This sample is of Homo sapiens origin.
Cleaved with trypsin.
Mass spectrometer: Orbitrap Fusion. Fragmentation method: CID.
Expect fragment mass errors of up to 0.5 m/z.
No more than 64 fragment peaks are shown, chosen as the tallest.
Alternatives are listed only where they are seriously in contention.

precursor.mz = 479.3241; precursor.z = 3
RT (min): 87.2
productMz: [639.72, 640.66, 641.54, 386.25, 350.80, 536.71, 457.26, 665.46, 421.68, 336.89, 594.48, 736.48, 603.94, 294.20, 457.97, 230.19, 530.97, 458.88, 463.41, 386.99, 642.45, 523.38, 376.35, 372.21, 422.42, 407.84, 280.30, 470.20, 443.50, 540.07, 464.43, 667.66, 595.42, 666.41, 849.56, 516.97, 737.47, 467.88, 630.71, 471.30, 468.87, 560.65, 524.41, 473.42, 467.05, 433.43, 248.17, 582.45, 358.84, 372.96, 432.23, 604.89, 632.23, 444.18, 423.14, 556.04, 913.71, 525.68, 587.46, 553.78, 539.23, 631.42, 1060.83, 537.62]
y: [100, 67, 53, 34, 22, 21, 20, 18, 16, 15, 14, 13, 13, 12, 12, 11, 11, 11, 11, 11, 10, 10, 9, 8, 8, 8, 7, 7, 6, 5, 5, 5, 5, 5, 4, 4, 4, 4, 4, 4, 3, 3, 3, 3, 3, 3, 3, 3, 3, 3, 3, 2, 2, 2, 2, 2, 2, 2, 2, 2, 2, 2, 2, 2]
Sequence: (tmt)-K(tmt)IAAAFK(tmt)
Chance of being right: 99%
PTMs: a TMT 6/10/11-plex tag on the N-terminus, a TMT 6/10/11-plex tag on K1 and a TMT 6/10/11-plex tag on K7
Precursor mass error: -1.8 ppm
Explained intensity: 31%
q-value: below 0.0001
Protein: Dedicator of cytokinesis protein 10 (DOCK10, Q96BY6)
Neutral mass: 1434.950 Da
Stretches of unproven order: none
Fragment annotation: [(294.20, "b1(2+)"), (350.80, "b2(2+)"), (376.35, "y1"), (386.25, "b3(2+)"), (421.68, "b4(2+)"), (457.26, "b5(2+)"), (523.38, "y2"), (524.41, "y2 iso1"), (530.97, "b6(2+)"), (587.46, "b1"), (594.48, "y3"), (595.42, "y3 iso1"), (665.46, "y4"), (666.41, "y4 iso1"), (736.48, "y5"), (737.47, "y5 iso1"), (849.56, "y6"), (913.71, "b5"), (1060.83, "b6")]